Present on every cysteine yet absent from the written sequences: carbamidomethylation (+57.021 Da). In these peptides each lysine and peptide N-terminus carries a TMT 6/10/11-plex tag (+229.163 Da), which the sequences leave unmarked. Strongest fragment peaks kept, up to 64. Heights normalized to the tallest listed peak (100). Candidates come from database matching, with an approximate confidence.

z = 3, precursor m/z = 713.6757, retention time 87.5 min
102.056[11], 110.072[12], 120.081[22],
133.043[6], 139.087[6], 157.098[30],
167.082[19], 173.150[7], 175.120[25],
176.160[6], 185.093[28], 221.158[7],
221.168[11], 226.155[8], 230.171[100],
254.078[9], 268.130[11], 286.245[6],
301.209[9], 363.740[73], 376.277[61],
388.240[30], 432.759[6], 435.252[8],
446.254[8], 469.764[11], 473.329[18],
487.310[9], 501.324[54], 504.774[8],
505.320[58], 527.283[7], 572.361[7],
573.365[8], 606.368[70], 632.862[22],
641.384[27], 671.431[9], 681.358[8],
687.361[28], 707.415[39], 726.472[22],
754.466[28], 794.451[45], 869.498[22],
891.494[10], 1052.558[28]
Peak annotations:
y1+ +K: 376.277
y2+ +E: 505.320
y3+ +T: 606.368
y4+ +T: 707.415
y5+ +S: 794.451
y6+ +P: 891.494
y6++: 446.254
b1+ +A: 301.209
b2+ +S: 388.240
b3+ +L: 501.324
b4+ +A: 572.361
y2-H2O+: 487.310
b5-H3PO4+: 641.384
b6-H3PO4+: 754.466
b7-H3PO4+: 869.498
a3+: 473.329
PS-CO internal: 157.098
PS-H2O internal: 167.082
PS internal: 185.093
immonium E: 102.056
intact tag: 230.171
Match: ASLAS[+79.9663]LDS[+79.9663]NPSTTEK
Match probability: 99%
Modified residues: phosphorylation on S5 and phosphorylation on S8; Molecular formula: C78[13C]8H147N19[15N]2O37P2; Monoisotopic mass: 2137.9951 Da; Precursor mass error: +4.7 ppm; Matched intensity: 65%; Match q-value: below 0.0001; Protein: Dedicator of cytokinesis protein 10 (Dock10, Q8BZN6); Location: 1288-1302; Precursor neutral mass: 2138.005 Da; Order taken from the database: S5-N9

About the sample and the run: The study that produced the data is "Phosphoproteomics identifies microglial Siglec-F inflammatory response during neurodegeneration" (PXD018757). The sample was taken from Mus musculus. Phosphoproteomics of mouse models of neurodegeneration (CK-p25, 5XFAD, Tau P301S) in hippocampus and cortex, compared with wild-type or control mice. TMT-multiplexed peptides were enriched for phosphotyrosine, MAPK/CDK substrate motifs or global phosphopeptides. Experimental condition: method: TMT labelled, phosphopeptide enrichment, LC-MS/MS. The proteins had been digested by trypsin. Fragmentation type: HCD.